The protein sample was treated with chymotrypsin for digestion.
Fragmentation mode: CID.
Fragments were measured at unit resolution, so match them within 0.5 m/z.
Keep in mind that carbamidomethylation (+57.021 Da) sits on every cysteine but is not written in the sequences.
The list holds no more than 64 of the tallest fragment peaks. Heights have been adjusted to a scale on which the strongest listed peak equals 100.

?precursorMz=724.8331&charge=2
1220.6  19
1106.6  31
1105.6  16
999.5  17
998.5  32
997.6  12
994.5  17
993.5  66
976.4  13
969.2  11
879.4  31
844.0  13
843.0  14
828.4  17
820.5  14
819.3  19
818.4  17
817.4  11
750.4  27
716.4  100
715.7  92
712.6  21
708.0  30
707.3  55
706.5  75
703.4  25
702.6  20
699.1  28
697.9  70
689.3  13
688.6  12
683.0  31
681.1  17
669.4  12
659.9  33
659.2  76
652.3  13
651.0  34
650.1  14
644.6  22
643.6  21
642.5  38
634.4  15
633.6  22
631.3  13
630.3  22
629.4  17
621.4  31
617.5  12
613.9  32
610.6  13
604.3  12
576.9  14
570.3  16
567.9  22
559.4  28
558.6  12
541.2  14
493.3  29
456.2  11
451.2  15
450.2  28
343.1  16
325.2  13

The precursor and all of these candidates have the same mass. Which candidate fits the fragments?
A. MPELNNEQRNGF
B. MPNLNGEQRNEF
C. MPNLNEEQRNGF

C, which is MPNLNEEQRNGF.

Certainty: firm
Identified fragments: 325.2 (b3-H2O), 343.1 (b3), 456.2 (b4), 493.3 (y4), 570.3 (b5), 604.3 (y5-NH3), 613.9 (b10^2+), 621.4 (y5), 642.5 (b11^2+), 659.2 (y11^2+), 715.7 (parent-H2O^2+), 750.4 (y6), 828.4 (b7), 879.4 (y7), 976.4 (y8-NH3), 993.5 (y8), 994.5 (y8 isotope), 1106.6 (y9), 1220.6 (y10)